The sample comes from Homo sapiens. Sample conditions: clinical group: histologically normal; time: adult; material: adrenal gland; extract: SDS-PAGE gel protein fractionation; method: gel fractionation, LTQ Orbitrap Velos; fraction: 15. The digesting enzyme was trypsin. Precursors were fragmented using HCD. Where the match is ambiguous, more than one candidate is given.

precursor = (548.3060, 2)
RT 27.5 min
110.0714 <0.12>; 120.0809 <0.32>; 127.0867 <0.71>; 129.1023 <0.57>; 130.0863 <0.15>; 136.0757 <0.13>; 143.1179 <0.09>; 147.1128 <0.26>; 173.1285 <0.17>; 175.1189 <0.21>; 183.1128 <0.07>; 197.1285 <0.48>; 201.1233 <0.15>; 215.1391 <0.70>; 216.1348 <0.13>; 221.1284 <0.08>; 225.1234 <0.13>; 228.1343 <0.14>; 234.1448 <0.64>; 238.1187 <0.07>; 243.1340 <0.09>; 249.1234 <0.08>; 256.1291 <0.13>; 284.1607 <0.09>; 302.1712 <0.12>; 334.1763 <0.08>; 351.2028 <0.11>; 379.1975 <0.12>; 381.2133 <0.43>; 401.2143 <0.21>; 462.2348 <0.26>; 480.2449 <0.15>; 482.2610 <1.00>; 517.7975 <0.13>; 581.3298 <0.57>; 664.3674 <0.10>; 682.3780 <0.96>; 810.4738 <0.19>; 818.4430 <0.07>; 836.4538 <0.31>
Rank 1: (carb)-ELKTVTFSK
Assignment confidence: 95%
Formula: C49H82N12O16
Mass error: +0.2 ppm
Explained intensity: 58%
Cleavages seen: 7 of 8
Species: Homo sapiens
Measured neutral mass: 1094.597 Da
Interpreted peaks: 120.0809 = Imm-F | 129.1023 = y1-H2O | 130.0863 = y1-NH3 | 147.1128 = y1 | 173.1285 = int TV-CO | 183.1128 = int TV-H2O | 201.1233 = int TV | 216.1348 = y2-H2O | 221.1284 = int TF-CO | 234.1448 = y2 | 249.1234 = int TF | 284.1607 = int TVT-H2O | 302.1712 = int TVT | 381.2133 = y3 | 482.2610 = y4 | 581.3298 = y5 | 664.3674 = y6-H2O | 682.3780 = y6 | 810.4738 = y7